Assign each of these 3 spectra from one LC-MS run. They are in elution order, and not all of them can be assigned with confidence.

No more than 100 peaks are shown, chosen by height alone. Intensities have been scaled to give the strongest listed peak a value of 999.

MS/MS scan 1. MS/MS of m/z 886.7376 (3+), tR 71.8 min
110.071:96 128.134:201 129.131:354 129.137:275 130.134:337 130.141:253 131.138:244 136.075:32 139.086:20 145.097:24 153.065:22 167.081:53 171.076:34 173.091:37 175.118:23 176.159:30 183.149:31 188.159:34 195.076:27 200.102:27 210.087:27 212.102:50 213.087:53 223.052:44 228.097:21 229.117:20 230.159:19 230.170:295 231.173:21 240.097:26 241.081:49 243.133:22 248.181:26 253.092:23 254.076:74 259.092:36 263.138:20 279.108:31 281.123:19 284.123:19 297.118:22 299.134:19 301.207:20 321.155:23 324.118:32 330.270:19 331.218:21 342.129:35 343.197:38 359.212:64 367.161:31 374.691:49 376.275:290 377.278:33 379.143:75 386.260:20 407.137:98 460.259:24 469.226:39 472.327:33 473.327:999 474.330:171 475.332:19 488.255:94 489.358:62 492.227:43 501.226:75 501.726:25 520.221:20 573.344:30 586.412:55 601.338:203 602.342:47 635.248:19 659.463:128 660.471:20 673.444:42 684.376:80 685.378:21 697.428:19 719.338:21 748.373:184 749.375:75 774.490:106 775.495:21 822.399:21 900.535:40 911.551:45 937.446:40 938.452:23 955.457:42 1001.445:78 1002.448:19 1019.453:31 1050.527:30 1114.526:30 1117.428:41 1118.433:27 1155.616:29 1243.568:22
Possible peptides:
1. [TMT6plex]-EELM[Oxidation]S[Phospho]SDLEET[Phospho]AGSTSIPK[TMT6plex] (doubtful, 30%)
2. [TMT6plex]-EELM[Oxidation]SS[Phospho]DLEET[Phospho]AGSTSIPK[TMT6plex] (doubtful, 30%)
3. [TMT6plex]-EELM[Oxidation]S[Phospho]SDLEETAGS[Phospho]TSIPK[TMT6plex] (doubtful, 20%)
4. [TMT6plex]-EELM[Oxidation]SS[Phospho]DLEETAGS[Phospho]TSIPK[TMT6plex] (doubtful, 20%)
Protein match: Nucleolar protein 56 (NOP56, O00567)
Peak annotations under the best match:
m/z 376.275: y1
m/z 473.327: y2
m/z 586.412: y3
m/z 673.444: y4
m/z 774.490: y5
m/z 359.212: b1
m/z 488.255: b2
m/z 601.338: b3
m/z 748.373: b4
m/z 1117.428: b7
m/z 900.535: y7-H2O
m/z 684.376: b4-CH4SO
m/z 1019.453: b7-H3PO4
m/z 331.218: a1
m/z 460.259: a2
m/z 573.344: a3
m/z 229.117: int(DL)
m/z 241.081: int(EE-H2O)
m/z 243.133: int(EL)
m/z 259.092: int(EE)
m/z 230.170: whole tag
m/z 128.134: tag reporter
m/z 129.131: tag reporter
m/z 129.137: tag reporter
m/z 130.134: tag reporter
m/z 130.141: tag reporter
m/z 131.138: tag reporter
m/z 231.173: whole tag 13C
m/z 377.278: y1 13C
m/z 474.330: y2 13C
m/z 475.332: y2 13C2
m/z 602.342: b3 13C
m/z 685.378: b4-CH4SO 13C
m/z 749.375: b4 13C
m/z 775.495: y5 13C
m/z 1118.433: b7 13C

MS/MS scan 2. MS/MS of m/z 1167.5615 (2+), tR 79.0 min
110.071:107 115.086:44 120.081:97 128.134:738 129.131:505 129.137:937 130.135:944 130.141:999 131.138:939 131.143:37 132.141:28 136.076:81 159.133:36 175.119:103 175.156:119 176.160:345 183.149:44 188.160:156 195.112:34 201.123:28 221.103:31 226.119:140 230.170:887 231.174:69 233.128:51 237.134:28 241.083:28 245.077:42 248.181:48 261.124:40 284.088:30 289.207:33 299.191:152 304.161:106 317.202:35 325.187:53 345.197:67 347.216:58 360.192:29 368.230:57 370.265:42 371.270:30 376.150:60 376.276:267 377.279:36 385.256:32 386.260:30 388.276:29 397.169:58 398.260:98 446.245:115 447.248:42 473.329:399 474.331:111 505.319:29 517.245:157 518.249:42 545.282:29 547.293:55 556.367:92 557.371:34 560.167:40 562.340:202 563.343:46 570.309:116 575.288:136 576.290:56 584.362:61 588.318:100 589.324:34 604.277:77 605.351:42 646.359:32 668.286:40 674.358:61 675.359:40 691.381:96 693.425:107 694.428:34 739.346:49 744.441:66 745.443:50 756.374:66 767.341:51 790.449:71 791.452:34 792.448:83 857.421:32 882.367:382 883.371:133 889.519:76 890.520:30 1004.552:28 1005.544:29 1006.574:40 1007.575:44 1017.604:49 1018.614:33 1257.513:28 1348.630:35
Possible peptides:
1. [TMT6plex]-S[Phospho]VGDGETVEFDVVEGEK[TMT6plex] (confident, 99%)
Chemical formula: C92[13C]8H159N20[15N]2O39P; Calculated mass: 2333.1081 Da; Matched intensity: 59%; Bond coverage: 9 of 16
Peak annotations:
m/z 376.276: y1
m/z 505.319: y2
m/z 562.340: y3
m/z 691.381: y4
m/z 790.449: y5
m/z 889.519: y6
m/z 1004.552: y7
m/z 397.169: b1
m/z 668.286: b4
m/z 674.358: y4-NH3
m/z 398.260: b2-H3PO4
m/z 570.309: b4-H3PO4
m/z 756.374: b6-H3PO4
m/z 857.421: b7-H3PO4
m/z 120.081: Imm-F
m/z 230.170: whole tag
m/z 128.134: tag reporter
m/z 129.131: tag reporter
m/z 129.137: tag reporter
m/z 130.135: tag reporter
m/z 130.141: tag reporter
m/z 131.138: tag reporter
m/z 131.143: tag reporter
m/z 132.141: tag reporter 13C
m/z 231.174: whole tag 13C
m/z 377.279: y1 13C
m/z 563.343: y3 13C
m/z 675.359: y4-NH3 13C
m/z 791.452: y5 13C
m/z 890.520: y6 13C

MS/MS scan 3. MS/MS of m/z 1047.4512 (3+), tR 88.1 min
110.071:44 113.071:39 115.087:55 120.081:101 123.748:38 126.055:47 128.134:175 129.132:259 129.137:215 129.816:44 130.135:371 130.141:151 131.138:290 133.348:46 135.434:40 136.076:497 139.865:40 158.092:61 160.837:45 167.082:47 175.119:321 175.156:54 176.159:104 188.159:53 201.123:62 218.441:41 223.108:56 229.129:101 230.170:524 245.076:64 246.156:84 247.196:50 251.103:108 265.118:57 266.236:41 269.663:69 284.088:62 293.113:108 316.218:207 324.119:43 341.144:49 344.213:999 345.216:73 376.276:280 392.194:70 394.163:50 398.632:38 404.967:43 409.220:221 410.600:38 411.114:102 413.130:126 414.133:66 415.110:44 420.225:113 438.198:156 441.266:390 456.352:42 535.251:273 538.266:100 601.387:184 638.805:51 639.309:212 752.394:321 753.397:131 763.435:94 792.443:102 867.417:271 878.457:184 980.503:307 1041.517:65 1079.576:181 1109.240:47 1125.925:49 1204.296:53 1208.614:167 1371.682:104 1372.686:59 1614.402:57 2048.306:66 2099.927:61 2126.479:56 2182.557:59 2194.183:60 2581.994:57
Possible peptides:
1. [TMT6plex]-NPPPQDYES[Phospho]DDDSYEVLDLTEYAR (tentative, 55%)
2. [TMT6plex]-NPPPQDYESDDDS[Phospho]YEVLDLTEYAR (tentative, 40%)
Protein match: FUN14 domain-containing protein 1 (FUNDC1, Q8IVP5)
Peak annotations under the best match:
m/z 175.119: y1
m/z 246.156: y2
m/z 409.220: y3
m/z 538.266: y4
m/z 639.309: y5
m/z 752.394: y6
m/z 867.417: y7
m/z 980.503: y8
m/z 1079.576: y9
m/z 1208.614: y10
m/z 1371.682: y11
m/z 344.213: b1
m/z 441.266: b2
m/z 763.435: b5
m/z 878.457: b6
m/z 1041.517: b7
m/z 158.092: y1-NH3
m/z 229.129: y2-NH3
m/z 392.194: y3-NH3
m/z 316.218: a1
m/z 223.108: int(SY-CO)
m/z 251.103: int(SY)
m/z 265.118: int(YE-CO)
m/z 293.113: int(YE)
m/z 341.144: int(PQD)
m/z 394.163: int(TEY)
m/z 420.225: int(PPPQ)
m/z 438.198: int(PPQD)
m/z 535.251: int(PPPQD)
m/z 136.076: Imm-Y
m/z 230.170: whole tag
m/z 128.134: tag reporter
m/z 129.132: tag reporter
m/z 129.137: tag reporter
m/z 130.135: tag reporter
m/z 130.141: tag reporter
m/z 131.138: tag reporter
m/z 345.216: b1 13C
m/z 753.397: y6 13C
m/z 1372.686: y11 13C

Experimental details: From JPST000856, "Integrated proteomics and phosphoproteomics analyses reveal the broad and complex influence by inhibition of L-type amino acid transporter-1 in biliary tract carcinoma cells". Material from Homo sapiens was analysed. Recorded for this sample: strain: KKU-100; material: biliary tract cancer cells; extract: IMAC phosphopeptide enrichment. Digestion enzyme: trypsin. Acquisition instrument: Q Exactive.